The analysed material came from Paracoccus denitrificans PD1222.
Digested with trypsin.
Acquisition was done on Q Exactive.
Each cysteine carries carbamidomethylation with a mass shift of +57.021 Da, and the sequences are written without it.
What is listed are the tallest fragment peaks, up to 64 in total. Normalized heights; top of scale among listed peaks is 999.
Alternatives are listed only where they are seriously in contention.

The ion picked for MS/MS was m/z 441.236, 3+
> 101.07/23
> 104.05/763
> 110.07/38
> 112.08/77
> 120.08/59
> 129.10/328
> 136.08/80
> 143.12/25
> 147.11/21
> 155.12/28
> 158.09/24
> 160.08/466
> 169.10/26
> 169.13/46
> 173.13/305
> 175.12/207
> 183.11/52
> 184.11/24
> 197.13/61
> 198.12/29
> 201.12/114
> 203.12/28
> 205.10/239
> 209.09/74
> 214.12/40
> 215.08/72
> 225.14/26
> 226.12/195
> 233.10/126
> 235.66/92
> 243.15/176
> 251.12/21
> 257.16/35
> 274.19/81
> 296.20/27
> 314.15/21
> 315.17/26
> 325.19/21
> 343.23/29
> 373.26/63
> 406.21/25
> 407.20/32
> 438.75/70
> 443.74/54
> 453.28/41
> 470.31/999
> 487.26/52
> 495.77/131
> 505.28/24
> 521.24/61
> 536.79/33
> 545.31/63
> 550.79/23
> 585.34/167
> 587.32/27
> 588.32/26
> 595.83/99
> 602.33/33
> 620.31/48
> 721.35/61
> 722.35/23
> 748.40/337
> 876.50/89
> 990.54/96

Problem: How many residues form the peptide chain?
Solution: Residues: 11.

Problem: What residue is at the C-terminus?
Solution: R = arginine.

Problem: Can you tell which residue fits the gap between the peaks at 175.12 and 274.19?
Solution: The spacing of 99.07 matches valine (V), whose residue mass is 99.07.

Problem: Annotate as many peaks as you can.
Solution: 175.12 is y1; 274.19 is y2; 373.26 is y3; 470.31 is y4; 235.66 is y4^2+; 585.34 is y5; 748.40 is y6; 876.50 is y7; 438.75 is y7^2+; 990.54 is y8; 495.77 is y8^2+; 545.31 is y9^2+; 595.83 is y10^2+; 233.10 is b2; 158.09 is y1-NH3; 257.16 is y2-NH3; 453.28 is y4-NH3; 487.26 is y8-NH3^2+; 536.79 is y9-NH3^2+; 587.32 is y10-NH3^2+; 215.08 is b2-H2O; 314.15 is b3-H2O; 205.10 is a2; 169.13 is internal PV-CO; 173.13 is internal TV-CO; 183.11 is internal TV-H2O; 197.13 is internal PV; 201.12 is internal TV; 214.12 is internal VN; 243.15 is internal NK; 296.20 is internal PVV; 406.21 is internal NKY; 407.20 is internal KYD; 505.28 is internal VNKY; 521.24 is internal NKYD; 104.05 is imm(M); 136.08 is imm(Y)

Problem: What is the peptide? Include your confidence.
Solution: MTVNKYDPVVR (almost certain)

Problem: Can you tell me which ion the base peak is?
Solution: The peak at m/z 470.31 is y4: the last 4 residues (PVVR), charge 1+.

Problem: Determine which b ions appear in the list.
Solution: b2.